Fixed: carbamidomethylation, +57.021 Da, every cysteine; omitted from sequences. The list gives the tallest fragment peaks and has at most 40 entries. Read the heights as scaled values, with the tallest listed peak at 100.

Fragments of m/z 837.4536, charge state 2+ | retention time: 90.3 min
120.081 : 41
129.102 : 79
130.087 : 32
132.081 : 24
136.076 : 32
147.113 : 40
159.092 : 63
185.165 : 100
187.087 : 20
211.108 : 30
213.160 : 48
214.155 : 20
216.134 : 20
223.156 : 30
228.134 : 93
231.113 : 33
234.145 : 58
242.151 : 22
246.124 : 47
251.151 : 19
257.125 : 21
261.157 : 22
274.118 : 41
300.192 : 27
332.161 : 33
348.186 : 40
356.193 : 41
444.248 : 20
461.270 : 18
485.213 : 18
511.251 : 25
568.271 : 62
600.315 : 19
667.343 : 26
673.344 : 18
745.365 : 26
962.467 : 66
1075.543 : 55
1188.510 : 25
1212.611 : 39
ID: VQQLAEHFFIQVSK 0.90
PTMs: none | Formula: C78H120N20O21 | Calculated mass: 1672.8937 Da | Mass error: -0.6 ppm | Matched intensity: 33% | Source protein: Guanosine-5'-triphosphate,3'-diphosphate pyrophosphatase (gppA, B4F1V2) | Organism: Proteus mirabilis | Measured neutral mass: 1672.893 Da | Order taken from the database: V1-Q2, L4-I10, Q11-V12
Interpreted peaks:
120.081	immonium F
129.102	y1-H2O
130.087	y1-NH3
147.113	y1
211.108	b2-NH3
216.134	y2-H2O
228.134	b2
234.145	y2
356.193	b3
444.248	y4-NH3
461.270	y4
485.213	int AEHF
Probably co-isolated: LVSWYDNEVGYSNK [z=2] - b2 213.160, y2 261.157, b3 300.192, y3 348.186, y4 511.251, y5 568.271, y6 667.343, y10 1188.510

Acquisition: The study's record names Candida albicans and Proteus mirabilis HI4320. Recorded for this sample: strain: HI4320; medium: KBM cell culture medium; treatment: none (unconditioned medium); time: 5 h. Digested with trypsin. Analysis was carried out on Q Exactive HF.